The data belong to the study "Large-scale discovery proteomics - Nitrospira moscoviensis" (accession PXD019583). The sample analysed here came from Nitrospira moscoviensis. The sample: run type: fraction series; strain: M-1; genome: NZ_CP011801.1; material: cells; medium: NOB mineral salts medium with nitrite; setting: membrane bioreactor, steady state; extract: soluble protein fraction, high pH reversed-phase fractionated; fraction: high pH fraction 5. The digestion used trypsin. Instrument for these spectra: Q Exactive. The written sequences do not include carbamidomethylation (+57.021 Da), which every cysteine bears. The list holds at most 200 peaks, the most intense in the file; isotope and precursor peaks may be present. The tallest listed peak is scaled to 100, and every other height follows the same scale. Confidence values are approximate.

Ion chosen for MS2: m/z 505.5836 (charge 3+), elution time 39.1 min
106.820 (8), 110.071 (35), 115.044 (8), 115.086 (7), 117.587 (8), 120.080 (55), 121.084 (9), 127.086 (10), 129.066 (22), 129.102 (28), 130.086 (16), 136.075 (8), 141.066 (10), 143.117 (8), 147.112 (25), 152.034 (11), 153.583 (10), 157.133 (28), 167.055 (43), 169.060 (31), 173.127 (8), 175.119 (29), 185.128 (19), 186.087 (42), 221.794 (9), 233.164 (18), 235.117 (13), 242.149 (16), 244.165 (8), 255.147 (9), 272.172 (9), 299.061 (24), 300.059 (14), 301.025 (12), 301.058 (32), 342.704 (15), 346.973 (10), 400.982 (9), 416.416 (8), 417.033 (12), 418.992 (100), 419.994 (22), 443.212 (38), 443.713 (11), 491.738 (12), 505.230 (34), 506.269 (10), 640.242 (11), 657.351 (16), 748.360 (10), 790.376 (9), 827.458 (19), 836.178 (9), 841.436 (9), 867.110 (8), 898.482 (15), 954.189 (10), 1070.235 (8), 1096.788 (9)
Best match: GQFLSPHEMGNAVK
Estimated confidence: 90%
Modified residues: none
Calculated mass: 1513.7347 Da
Precursor error: -3.8 ppm
Cleavages seen: 5 of 13
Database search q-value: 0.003
Protein match: 2-dehydro-3-deoxyphosphooctonate aldolase (kdsA, A0A0K2GGE4)
Taxon: Nitrospira moscoviensis
Measured neutral mass: 1513.729 Da
Residues whose order the peaks leave open: G1-Q2, F3-S5, E8-V13
What each peak is:
110.071  imm. H
120.080  imm. F
121.084  imm. F 13C
129.102  y1-H2O
130.086  y1-NH3
147.112  y1
169.060  b2-NH3
186.087  b2
443.212  y8^2
443.713  y8^2 13C
491.738  y9^2
748.360  y7